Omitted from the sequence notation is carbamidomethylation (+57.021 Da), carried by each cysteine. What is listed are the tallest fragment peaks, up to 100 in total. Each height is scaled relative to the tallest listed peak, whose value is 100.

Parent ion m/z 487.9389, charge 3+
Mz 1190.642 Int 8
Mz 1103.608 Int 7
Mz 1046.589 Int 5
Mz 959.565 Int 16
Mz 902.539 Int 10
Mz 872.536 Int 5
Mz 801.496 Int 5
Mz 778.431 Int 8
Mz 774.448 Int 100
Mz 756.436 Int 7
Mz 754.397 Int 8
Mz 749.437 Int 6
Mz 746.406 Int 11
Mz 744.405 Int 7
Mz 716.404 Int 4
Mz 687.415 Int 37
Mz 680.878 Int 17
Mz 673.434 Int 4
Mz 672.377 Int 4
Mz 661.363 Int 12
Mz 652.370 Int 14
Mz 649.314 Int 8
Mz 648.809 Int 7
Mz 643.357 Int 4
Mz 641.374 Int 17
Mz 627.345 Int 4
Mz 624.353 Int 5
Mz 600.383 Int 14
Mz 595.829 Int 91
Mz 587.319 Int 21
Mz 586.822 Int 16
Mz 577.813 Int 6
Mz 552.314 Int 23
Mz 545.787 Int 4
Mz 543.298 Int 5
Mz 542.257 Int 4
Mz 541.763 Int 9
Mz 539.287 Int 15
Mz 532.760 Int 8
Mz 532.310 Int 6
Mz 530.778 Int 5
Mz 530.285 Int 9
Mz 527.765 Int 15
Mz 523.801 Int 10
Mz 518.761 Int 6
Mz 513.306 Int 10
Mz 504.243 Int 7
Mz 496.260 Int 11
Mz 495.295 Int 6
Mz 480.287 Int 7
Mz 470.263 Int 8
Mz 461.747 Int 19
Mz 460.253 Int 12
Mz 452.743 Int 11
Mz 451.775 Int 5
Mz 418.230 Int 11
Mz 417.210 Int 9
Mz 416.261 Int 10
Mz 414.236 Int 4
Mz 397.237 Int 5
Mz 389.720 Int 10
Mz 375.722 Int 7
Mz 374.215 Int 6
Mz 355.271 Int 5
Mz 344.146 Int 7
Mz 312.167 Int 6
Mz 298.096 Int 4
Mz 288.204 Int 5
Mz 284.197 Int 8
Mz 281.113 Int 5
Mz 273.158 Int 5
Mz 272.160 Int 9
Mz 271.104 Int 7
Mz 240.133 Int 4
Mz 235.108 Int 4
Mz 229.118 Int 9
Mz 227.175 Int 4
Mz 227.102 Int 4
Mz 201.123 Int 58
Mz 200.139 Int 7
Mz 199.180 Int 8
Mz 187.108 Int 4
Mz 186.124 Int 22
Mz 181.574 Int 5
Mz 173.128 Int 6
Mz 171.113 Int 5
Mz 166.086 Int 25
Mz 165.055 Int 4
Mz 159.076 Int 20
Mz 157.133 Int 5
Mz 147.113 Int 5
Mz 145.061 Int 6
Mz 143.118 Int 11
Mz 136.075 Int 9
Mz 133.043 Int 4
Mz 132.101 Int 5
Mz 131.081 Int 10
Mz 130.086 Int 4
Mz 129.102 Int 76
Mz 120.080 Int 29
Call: TGISGSGKSSIAQRL
Reliability: confident
Also possible: none in contention
Modified residues: none | Molecular formula: C60H108N20O22 | Precursor mass error: +0.1 ppm | Intensity explained: 51% | Backbone bonds with an ion: 13 of 14 | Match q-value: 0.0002 | Protein match: Bifunctional coenzyme A synthase (COASY, Q13057) | Observed mass: 1460.795 Da | Stretches of unproven order: I11-A12
Fragment annotation: 131.081 = a_2; 132.101 = y_1; 143.118 = GI-CO internal; 145.061 = SG internal; 159.076 = b_2; 171.113 = GI internal; 173.128 = IS-CO internal; 186.124 = GK internal; 201.123 = IS internal; 272.160 = b_3; 273.158 = SGK internal; 288.204 = y_2; 416.261 = y_3; 451.775 = y_8^2+; 480.287 = y_9^2+; 523.801 = y_10^2+; 542.257 = b_7-H2O; 543.298 = y_11-H2O^2+; 552.314 = y_11^2+; 586.822 = y_12-H2O^2+; 587.319 = y_12-NH3^2+; 595.829 = y_12^2+; 600.383 = y_5; 643.357 = y_13-H2O^2+; 652.370 = y_13^2+; 672.377 = y_14-NH3^2+; 680.878 = y_14^2+; 687.415 = y_6; 756.436 = y_7-H2O; 774.448 = y_7; 902.539 = y_8; 959.565 = y_9; 1046.589 = y_10; 1103.608 = y_11; 1190.642 = y_12

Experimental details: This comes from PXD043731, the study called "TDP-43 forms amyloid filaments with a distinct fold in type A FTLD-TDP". Sample: Homo sapiens. enzyme=chymotrypsin. Which instrument and fragmentation? Orbitrap Eclipse and HCD.